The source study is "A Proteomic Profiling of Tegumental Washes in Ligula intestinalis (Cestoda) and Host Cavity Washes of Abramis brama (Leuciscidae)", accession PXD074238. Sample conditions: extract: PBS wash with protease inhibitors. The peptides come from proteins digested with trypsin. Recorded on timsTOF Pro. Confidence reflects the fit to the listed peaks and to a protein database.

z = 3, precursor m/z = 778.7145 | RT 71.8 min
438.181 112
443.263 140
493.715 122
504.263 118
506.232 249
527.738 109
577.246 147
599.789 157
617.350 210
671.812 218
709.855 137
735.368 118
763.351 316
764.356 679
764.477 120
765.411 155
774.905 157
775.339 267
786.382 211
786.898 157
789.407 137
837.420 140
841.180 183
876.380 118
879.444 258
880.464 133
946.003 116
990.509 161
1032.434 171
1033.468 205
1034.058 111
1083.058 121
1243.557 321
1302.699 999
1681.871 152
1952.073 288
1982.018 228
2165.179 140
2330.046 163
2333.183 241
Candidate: AWPDHGVPGDPGGVLDFLEEVK, 90%
Modified residues: none; Chemical formula: C107H156N26O33; Error: -4.8 ppm; Explained intensity: 36%; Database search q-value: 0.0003; Measured neutral mass: 2333.122 Da; Order not shown by the fragments: A1-P3, D4-V7, P8-D10, P11-G13, D16-F17, E19-K22
Annotation:
438.181 112 n/a
443.263 140 n/a
493.715 122 n/a
504.263 118 y4
506.232 249 internal-PDHGV
527.738 109 n/a
577.246 147 n/a
599.789 157 n/a
617.350 210 y5
671.812 218 b14^2
709.855 137 n/a
735.368 118 n/a
763.351 316 b7
764.356 679 n/a
764.477 120 n/a
765.411 155 n/a
774.905 157 n/a
775.339 267 n/a
786.382 211 n/a
786.898 157 n/a
789.407 137 n/a
837.420 140 n/a
841.180 183 n/a
876.380 118 n/a
879.444 258 y7
880.464 133 n/a
946.003 116 n/a
990.509 161 y19^2
1032.434 171 b10
1033.468 205 n/a
1034.058 111 n/a
1083.058 121 n/a
1243.557 321 b13
1302.699 999 y12
1681.871 152 n/a
1952.073 288 n/a
1982.018 228 n/a
2165.179 140 n/a
2330.046 163 n/a
2333.183 241 n/a